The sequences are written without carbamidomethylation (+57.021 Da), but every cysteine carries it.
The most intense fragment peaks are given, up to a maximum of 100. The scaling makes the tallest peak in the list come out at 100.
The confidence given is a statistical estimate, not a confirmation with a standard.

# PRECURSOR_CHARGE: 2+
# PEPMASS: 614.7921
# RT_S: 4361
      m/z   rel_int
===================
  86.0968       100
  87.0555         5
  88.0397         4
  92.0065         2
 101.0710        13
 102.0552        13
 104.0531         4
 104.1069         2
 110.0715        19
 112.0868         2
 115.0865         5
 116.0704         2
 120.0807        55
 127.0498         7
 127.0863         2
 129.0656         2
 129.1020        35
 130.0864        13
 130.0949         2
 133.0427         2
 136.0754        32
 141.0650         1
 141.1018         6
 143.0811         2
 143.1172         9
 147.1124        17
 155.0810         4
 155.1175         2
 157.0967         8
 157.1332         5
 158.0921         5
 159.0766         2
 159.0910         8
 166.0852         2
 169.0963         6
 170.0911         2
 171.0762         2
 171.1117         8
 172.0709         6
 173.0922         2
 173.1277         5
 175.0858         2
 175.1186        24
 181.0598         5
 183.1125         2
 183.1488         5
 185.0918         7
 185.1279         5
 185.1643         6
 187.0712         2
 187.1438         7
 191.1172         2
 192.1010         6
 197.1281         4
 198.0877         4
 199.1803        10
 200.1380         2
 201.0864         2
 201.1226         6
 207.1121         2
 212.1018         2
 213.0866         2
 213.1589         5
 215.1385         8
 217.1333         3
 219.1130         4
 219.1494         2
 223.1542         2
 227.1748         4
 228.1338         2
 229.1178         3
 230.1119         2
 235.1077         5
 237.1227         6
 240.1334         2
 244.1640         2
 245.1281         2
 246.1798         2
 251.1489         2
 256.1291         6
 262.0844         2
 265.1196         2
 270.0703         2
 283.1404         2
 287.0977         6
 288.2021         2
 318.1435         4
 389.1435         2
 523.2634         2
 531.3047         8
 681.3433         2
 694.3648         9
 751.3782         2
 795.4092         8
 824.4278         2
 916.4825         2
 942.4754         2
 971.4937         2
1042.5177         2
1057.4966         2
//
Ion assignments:
immonium L/I 86.10
immonium N 87.06
immonium D 88.04
immonium R-17 112.09
immonium F 120.08
immonium Y 136.08
y1-17 158.09
immonium W 159.09
b2 172.07
y1 175.12
int. TY-28 237.12
int. TY 265.12
b3-17 270.07
b3 287.10
y2 288.20
y4 531.30
y5 694.36
y6 795.41
y7 942.48
Sequence: GNDFTYGWIR
Reliability: 0.99
Not ruled out: -
Mods: none | Calculated monoisotopic mass: 1227.5673 Da | Mass error: +1.9 ppm | Bond coverage: 7 of 9 | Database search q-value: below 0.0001 | Protein match: Uncharacterized protein (PANT1444_LOCUS5226, A0A7S0HHL0) | Stretches of unproven order: G1-N2, G7-W8

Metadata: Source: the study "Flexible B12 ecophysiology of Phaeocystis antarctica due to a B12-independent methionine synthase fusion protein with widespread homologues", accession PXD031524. This one is from Phaeocystis antarctica. The proteins were cleaved with trypsin. Data acquired on Q Exactive.